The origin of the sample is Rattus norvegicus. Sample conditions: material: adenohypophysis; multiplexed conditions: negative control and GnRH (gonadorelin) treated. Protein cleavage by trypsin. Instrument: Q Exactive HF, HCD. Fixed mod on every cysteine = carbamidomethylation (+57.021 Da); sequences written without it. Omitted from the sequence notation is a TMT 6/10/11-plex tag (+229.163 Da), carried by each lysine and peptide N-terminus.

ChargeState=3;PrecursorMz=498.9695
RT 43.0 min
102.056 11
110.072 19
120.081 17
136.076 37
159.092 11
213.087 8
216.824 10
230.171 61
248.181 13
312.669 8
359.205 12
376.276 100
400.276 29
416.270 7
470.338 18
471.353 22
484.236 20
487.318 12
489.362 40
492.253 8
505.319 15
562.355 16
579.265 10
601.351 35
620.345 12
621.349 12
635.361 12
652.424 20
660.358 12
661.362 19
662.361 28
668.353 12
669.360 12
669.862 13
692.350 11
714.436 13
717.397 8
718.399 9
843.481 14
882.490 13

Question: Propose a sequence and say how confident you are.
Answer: SVANLEYLK (0.99)

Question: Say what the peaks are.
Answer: immonium E 102.06, immonium Y 136.08, whole tag 230.17, y1 376.28, b2 416.27, y2-H2O 471.35, y2 489.36, b4 601.35, y3 652.42, b5 714.44, b6 843.48